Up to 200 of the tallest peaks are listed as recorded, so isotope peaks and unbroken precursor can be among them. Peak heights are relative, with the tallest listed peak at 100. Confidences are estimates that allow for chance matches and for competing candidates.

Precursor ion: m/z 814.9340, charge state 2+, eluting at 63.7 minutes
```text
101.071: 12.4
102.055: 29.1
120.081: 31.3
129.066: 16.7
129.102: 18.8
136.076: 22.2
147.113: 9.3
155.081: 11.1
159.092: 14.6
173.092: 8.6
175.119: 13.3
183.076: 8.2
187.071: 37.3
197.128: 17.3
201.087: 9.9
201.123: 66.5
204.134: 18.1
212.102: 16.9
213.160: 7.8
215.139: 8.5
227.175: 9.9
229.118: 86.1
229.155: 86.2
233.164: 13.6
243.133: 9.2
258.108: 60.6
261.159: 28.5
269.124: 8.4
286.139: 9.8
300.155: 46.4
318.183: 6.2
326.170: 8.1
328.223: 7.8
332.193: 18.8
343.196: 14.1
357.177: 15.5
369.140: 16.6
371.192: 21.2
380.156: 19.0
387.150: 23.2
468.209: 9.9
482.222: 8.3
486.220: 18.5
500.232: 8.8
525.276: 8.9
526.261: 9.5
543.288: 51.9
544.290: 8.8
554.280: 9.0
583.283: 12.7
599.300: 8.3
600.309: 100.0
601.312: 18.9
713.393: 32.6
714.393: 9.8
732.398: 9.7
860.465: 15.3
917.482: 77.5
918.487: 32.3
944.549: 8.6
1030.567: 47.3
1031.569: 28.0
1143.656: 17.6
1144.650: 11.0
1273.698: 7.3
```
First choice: VEAGEILGFLGPNGAGK, 99%
Modifications: none | Mass error: -2.2 ppm | Cleavages seen: 13 of 16 | Order not shown by the fragments: V1-E2, P12-N13, G14-A15
What each peak is: 101.07 internal AG-CO; 102.06 imm E; 120.08 imm F; 129.07 internal AG; 129.10 y1-H2O; 147.11 y1; 155.08 internal GP; 173.09 internal EA-CO; 183.08 internal EA-H2O; 187.07 internal GE; 201.09 internal EA; 201.12 a2; 204.13 y2; 212.10 internal PN; 215.14 internal EI-CO; 227.18 internal IL; 229.12 b2; 233.16 internal FL-CO; 243.13 internal EI; 258.11 internal EAG; 261.16 internal FL; 269.12 internal GPN; 300.16 b3; 318.18 internal LGF; 332.19 y4; 357.18 b4; 371.19 internal AGEI; 387.15 internal EAGE; 468.21 b5-H2O; 486.22 b5; 526.26 y6-NH3; 543.29 y6; 544.29 y6 isotope; 583.28 y7-NH3; 599.30 b6; 600.31 y7; 601.31 y7 isotope; 713.39 y8; 714.39 y8 isotope; 860.47 y9; 917.48 y10; 918.49 y10 isotope; 1030.57 y11; 1031.57 y11 isotope; 1143.66 y12; 1144.65 y12 isotope

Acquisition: The sample was sourced from Synechococcus elongatus PCC 7942 = FACHB-805. Sample details: strain: PCC 7942; material: isolated thylakoid membranes; genotype: wild type; medium: BG11; treatment: growth light (40 µmol photons m-2 s-1); time: 14 days. Peptides were produced with trypsin as the protease. Acquisition was done on Q Exactive.